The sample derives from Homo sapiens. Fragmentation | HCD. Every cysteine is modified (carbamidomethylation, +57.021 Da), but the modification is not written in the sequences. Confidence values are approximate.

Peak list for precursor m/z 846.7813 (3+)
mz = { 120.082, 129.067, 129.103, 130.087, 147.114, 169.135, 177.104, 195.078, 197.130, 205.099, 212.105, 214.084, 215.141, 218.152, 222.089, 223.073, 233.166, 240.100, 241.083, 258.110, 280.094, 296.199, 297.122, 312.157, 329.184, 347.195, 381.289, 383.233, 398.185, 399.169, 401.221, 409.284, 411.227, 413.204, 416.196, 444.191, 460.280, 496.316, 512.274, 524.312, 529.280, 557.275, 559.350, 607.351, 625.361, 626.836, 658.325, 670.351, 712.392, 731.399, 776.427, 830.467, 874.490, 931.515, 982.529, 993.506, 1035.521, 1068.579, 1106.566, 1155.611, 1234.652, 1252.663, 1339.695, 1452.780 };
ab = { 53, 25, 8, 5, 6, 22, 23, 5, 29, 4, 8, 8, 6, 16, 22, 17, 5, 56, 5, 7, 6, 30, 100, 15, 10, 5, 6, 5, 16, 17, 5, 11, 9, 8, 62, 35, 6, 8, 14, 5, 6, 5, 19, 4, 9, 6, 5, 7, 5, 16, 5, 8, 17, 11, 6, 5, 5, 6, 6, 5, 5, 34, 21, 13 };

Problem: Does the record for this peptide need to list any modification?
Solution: No.

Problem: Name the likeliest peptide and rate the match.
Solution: EQGFITDPVVLSPSHTVGDVLEAK (0.99)

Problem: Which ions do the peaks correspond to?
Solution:
147.114  y1
218.152  y2
347.195  y3
460.280  y4
559.350  y5
731.399  y7
830.467  y8
931.515  y9
1068.579  y10
1155.611  y11
1252.663  y12
626.836  y12^2+
1339.695  y13
670.351  y13^2+
1452.780  y14
776.427  y15^2+
874.490  y17^2+
982.529  y19^2+
258.110  b2
129.103  y1-H2O
130.087  y1-NH3
329.184  y3-H2O
1234.652  y12-H2O
240.100  b2-H2O
241.083  b2-NH3
297.122  b3-H2O
444.191  b4-H2O
557.275  b5-H2O
658.325  b6-H2O
169.135  int PV-CO
177.104  int GF-CO
197.130  int PV
205.099  int GF
215.141  int IT
296.199  int PVV
312.157  int DPV
409.284  int PVVL
411.227  int DPVV
413.204  int TDPV
496.316  int PVVLS
120.082  immonium F

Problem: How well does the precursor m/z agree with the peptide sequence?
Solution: The calculated m/z equals 846.7744; accordingly, the error equals +8.2 ppm.

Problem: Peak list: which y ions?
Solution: y1, y2, y3, y4, y5, y7, y8, y9, y10, y11, y12, y13, y14, y15, y17 and y19.

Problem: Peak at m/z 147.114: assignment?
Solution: m/z 147.114 = y1; the last residue (K), charge 1+.

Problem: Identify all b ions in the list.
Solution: b2.